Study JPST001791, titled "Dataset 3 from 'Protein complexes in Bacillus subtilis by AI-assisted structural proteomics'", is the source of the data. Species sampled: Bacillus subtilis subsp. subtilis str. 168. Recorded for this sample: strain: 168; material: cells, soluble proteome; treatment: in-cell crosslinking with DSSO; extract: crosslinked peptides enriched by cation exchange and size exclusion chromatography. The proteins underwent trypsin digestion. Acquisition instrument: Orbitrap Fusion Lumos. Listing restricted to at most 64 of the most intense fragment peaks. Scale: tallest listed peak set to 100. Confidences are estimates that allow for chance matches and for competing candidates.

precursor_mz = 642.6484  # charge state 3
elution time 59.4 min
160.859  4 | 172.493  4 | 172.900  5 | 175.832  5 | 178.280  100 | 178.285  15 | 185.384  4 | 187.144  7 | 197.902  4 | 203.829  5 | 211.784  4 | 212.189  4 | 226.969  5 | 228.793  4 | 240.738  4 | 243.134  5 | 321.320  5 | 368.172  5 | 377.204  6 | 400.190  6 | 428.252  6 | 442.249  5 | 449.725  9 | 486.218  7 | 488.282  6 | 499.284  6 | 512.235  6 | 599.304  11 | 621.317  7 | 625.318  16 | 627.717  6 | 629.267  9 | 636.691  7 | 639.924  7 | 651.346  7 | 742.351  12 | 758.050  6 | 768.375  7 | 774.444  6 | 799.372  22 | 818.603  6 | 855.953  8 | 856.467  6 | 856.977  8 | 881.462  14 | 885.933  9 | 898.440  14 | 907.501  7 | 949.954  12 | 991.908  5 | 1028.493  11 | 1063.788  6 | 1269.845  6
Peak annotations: y3 = 377.204 | y6 = 768.375 | y7 = 881.462 | y8 = 1028.493 | b5 = 629.267 | b6 = 742.351 | b7 = 799.372 | b7 2+ = 400.190 | b8 = 898.440 | b8 2+ = 449.725 | y15-H2O 2+ = 885.933 | b3-H2O = 368.172 | parent-CH4SO 3+ = 621.317
Top candidate: HFTQDLGVM(+15.99)LDYLTEK, 0.90
PTMs: oxidation on M9
Chemical formula: C86H132N20O28S
Theoretical neutral mass: 1924.9241 Da
Mass error: -0.4 ppm
Cleavages seen: 7 of 15
From protein: Uncharacterized protein YgxA (ygxA, Q04385)
Measured neutral mass: 1924.923 Da
Stretches of unproven order: H1-D5, D11-L13, T14-K16